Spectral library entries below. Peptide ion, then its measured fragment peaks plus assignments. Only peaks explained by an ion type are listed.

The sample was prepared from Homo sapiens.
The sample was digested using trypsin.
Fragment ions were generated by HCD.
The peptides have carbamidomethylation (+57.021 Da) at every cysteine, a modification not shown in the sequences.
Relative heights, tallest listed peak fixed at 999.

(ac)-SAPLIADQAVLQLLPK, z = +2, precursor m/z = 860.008
* 101.07 (74) imm(Q)
* 129.10 (282) y1-H2O
* 130.09 (90) y1-NH3
* 147.11 (269) y1
* 169.10 (77) internal-AP
* 183.15 (617) internal-PL-CO
* 199.18 (80) internal-LI-CO
* 211.14 (685) internal-PL
* 226.15 (136) y2-H2O
* 227.18 (85) internal-LI
* 242.15 (163) internal-LQ
* 244.17 (999) y2
* 270.14 (84) a3
* 282.18 (111) internal-APL
* 298.14 (933) b3
* 315.13 (90) internal-ADQ
* 324.23 (187) internal-PLI
* 355.23 (132) internal-LQL
* 357.25 (221) y3
* 383.23 (166) a4
* 386.16 (73) internal-ADQA
* 411.22 (546) b4
* 470.33 (77) y4
* 510.29 (156) internal-PLIAD
* 524.31 (162) b5
* 810.55 (68) y7
* 909.46 (171) b9
* 1124.67 (174) y10
* 1195.70 (261) y11
Confidence: 0.99

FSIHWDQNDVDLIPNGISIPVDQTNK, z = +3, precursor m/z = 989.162
* 120.08 (76) imm(F)
* 212.10 (100) internal-PN
* 269.12 (185) internal-PNG
* 382.21 (150) internal-IPNG
* 485.25 (53) b4
* 490.26 (69) y4
* 572.25 (200) b9++
* 605.29 (105) y5
* 670.78 (79) b11-NH3++
* 679.29 (383) b11++
* 682.86 (48) y13-H2O++
* 683.36 (53) y13-NH3++
* 691.87 (309) y13++
* 735.84 (62) b12++
* 748.41 (44) y14++
* 783.40 (45) y7-H2O
* 784.39 (72) y7-NH3
* 801.41 (999) y7
* 1001.53 (292) y9
* 1028.46 (50) b8
* 1143.49 (114) b9
* 1171.64 (109) y11
* 1242.55 (84) b10
* 1285.69 (50) y12
* 1357.58 (281) b11
* 1365.70 (68) y13-NH3
* 1366.70 (72) y13-NH3 M+1
* 1382.73 (668) y13
* 1470.67 (302) b12
* 1583.75 (321) b13
Confidence: 0.99

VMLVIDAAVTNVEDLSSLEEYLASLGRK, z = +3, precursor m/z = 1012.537
* 185.16 (175) internal-LV-CO
* 201.12 (88) internal-VT
* 203.12 (359) a2
* 213.16 (165) internal-LV
* 216.10 (117) internal-TN
* 231.12 (856) b2
* 245.13 (107) internal-ML
* 258.11 (141) internal-DAA
* 315.17 (129) internal-VTN
* 344.20 (999) b3
* 357.18 (114) internal-DAAV
* 360.24 (101) y3
* 415.28 (164) a4
* 443.27 (286) b4
* 457.28 (104) internal-MLVI
* 560.36 (165) y5
* 631.39 (161) y6
* 744.47 (103) y7
* 813.45 (106) b8
* 907.53 (107) y8
* 1036.58 (92) y9
* 1062.55 (430) y19++
* 1112.08 (331) y20++
* 1147.60 (279) y21++
* 1165.62 (140) y10
* 1183.11 (194) y22++
* 1240.63 (464) y23++
* 1297.18 (525) y24++
* 1346.70 (105) y25++
* 1365.73 (146) y12
* 1452.76 (186) y13
* 1565.87 (123) y14
* 1680.88 (88) y15
* 1809.92 (133) y16
Confidence: 0.90
Could also be: KVMLVIDAAVTNVEDLSSLEEYLASLGR 0.05